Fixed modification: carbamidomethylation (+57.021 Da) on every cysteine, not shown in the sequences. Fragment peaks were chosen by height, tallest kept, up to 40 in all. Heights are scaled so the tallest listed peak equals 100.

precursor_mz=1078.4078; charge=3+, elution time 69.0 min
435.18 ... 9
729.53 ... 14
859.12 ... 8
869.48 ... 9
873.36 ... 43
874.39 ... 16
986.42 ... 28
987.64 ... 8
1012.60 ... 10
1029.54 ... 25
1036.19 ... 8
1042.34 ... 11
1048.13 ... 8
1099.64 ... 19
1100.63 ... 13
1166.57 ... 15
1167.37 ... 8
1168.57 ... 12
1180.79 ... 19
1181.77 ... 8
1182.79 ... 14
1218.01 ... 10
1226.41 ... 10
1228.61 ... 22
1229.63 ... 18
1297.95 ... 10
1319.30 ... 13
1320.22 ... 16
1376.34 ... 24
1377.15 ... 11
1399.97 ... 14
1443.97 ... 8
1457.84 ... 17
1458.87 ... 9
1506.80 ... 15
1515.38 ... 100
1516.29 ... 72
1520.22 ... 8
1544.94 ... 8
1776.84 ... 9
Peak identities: 869.48 y8+, 1029.54 y9+, 1166.57 y10+, 729.53 y12++, 1180.79 y19++, 1399.97 y22++, 435.18 b3+, 873.36 b6+, 986.42 b7+, 1099.64 b8+, 1228.61 b9+, 1182.79 b17++, 1226.41 b18++, 1319.30 b20++, 1376.34 b21++, 1515.38 b23++, 1012.60 y9-NH3+, 874.39 b6+ isotope, 1100.63 b8+ isotope, 1167.37 y10+ isotope, 1229.63 b9+ isotope
Sequence: RYDYCDILECEEECMHCSGENYDGK with an M+1 precursor
Assignment confidence: weak, 50%
Neutral mass: 3232.202 Da (M+1 peak)

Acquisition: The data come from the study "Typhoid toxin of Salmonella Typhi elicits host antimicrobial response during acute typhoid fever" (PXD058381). The analysed material came from Homo sapiens. Conditions of this sample: material: blood plasma, immunodepleted of 14 abundant proteins. Proteins were proteolysed with trypsin. MS2 spectra: CID, acquired on LTQ Orbitrap Elite. The fragment scans are low resolution (about ±0.5 m/z).